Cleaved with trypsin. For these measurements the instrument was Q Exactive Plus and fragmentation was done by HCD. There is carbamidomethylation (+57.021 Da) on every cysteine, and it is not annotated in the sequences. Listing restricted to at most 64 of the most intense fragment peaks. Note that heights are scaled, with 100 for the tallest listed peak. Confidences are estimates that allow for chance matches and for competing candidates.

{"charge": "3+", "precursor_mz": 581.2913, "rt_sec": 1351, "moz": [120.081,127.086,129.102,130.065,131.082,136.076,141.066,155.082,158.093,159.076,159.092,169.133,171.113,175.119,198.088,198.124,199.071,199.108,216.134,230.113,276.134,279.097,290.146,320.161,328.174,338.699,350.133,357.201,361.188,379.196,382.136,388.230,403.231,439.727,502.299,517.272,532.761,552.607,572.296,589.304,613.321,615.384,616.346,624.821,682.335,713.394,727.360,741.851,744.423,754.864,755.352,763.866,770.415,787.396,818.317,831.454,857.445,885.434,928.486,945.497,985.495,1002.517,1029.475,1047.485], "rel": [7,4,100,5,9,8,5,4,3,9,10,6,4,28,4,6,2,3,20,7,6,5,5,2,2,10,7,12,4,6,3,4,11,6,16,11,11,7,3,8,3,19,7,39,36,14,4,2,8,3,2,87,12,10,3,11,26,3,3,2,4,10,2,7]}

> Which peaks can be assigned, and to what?
175.119	y1 +R
388.230	y3 +NV
517.272	y4 +E
616.346	y5 +V
713.394	y6 +P
357.201	y6++
770.415	y7 +G
857.445	y8 +S
928.486	y9 +A
328.174	b3 +GNR
613.321	b5 +VW
727.360	b6 +N
885.434	b8 +SA
1029.475	b10 +SG
158.093	y1-NH3
159.092	imm. W

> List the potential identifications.
GNRVWNSASGPVENVR
Probability: 90%

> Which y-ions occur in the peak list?
y1, y3, y4, y5, y6, y7, y8 and y9.

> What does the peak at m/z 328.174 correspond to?
The peak at m/z 328.174 belongs to b3, i.e. the first 3 residues (GNR), charge 1+.

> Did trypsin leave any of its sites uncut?
Cleavage did not occur after R3; the total is 1.

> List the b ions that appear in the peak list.
b3, b5, b6, b8 and b10.